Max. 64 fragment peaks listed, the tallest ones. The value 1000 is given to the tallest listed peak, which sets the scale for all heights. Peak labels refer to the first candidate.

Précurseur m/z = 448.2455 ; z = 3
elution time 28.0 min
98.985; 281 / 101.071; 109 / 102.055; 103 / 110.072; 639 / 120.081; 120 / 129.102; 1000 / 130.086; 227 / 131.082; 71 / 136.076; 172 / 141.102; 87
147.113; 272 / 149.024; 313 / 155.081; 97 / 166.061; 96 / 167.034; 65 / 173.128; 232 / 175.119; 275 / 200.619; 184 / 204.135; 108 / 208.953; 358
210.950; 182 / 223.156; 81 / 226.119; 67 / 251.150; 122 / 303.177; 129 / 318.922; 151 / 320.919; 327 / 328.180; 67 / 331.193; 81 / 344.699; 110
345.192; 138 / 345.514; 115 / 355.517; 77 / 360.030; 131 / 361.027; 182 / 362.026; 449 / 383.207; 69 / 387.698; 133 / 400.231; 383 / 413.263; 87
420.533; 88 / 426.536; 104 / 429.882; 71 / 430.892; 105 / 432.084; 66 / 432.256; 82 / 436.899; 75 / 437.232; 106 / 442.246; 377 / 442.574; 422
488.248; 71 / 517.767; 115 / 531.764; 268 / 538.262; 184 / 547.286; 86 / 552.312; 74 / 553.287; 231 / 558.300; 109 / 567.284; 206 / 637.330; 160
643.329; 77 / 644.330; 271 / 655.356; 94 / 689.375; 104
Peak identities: 101.071 = a1; 110.072 = immonium H; 129.102 = y1-H2O; 130.086 = y1-NH3; 136.076 = immonium Y; 147.113 = y1; 204.135 = y2; 344.699 = b6-H2O++; 345.192 = b6-NH3++; 387.698 = y7++; 437.232 = y8++; 442.246 = prec-H2O+++; 442.574 = prec-NH3+++; 538.262 = y5; 552.312 = b5-NH3; 637.330 = y6; 689.375 = b6-NH3
Proposed peptide: QNKVVHVNGYGK
ID confidence: secure
Chemical formula: C59H95N19O17
Theoretical neutral mass: 1341.7153 Da
Precursor mass error: -0.5 ppm
Explained intensity: 38%
Bonds covered: 6 of 11
Protein: Dihydrolipoyl dehydrogenase, mitochondrial (DLD, P09622)
Species: Homo sapiens
Precursor neutral mass: 1341.715 Da

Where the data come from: Species in the dataset: Homo sapiens and Mus musculus. The peptides come from proteins digested with trypsin. The instrument in this experiment was Q Exactive.